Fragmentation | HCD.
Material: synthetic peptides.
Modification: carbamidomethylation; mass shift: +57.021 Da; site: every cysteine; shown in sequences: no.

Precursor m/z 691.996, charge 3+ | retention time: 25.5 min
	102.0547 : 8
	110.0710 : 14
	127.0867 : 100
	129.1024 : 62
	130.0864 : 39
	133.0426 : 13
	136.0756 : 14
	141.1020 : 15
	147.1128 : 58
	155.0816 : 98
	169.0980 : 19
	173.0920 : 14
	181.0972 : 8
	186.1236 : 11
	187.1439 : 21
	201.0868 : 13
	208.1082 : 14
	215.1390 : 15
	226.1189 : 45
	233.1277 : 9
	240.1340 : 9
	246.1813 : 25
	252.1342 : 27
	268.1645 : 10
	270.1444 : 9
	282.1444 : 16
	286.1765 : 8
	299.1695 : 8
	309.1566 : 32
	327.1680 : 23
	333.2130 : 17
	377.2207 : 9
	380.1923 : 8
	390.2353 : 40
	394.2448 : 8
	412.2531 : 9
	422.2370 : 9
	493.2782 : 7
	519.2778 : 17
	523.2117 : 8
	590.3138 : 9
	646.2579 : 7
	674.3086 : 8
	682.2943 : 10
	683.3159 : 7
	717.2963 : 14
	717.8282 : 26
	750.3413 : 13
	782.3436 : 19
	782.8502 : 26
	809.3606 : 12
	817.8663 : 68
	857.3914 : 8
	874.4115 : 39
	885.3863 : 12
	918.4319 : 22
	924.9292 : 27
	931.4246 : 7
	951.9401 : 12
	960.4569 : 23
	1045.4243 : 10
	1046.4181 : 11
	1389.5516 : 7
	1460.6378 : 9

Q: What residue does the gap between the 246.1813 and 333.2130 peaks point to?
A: Measured gap 87.0317 versus residue mass 87.0320: a match to serine (S).

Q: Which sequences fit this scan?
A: GPATLAEACREPACAEGSVK (0.99)

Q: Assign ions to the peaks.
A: 147.1128 -> y1, 246.1813 -> y2, 333.2130 -> y3, 390.2353 -> y4, 519.2778 -> y5, 590.3138 -> y6, 750.3413 -> y7, 918.4319 -> y9, 717.8282 -> y13^2, 782.3436 -> y14^2, 817.8663 -> y15^2, 874.4115 -> y16^2, 924.9292 -> y17^2, 960.4569 -> y18^2, 155.0816 -> b2, 226.1189 -> b3, 327.1680 -> b4, 129.1024 -> y1-18, 130.0864 -> y1-17, 809.3606 -> y15-17^2, 951.9401 -> y18-17^2, 208.1082 -> b3-18, 309.1566 -> b4-18, 422.2370 -> b5-18, 493.2782 -> b6-18, 127.0867 -> a2, 299.1695 -> a4, 141.1020 -> int. PA-28, 169.0980 -> int. PA, 173.0920 -> int. AT, 187.1439 -> int. TL-28, 201.0868 -> int. AE, 215.1390 -> int. TL, 252.1342 -> int. PAT-18, 268.1645 -> int. ATL-18, 270.1444 -> int. PAT, 286.1765 -> int. ATL, 102.0547 -> imm E, 133.0426 -> imm C(cam), 782.8502 -> y14^2 13C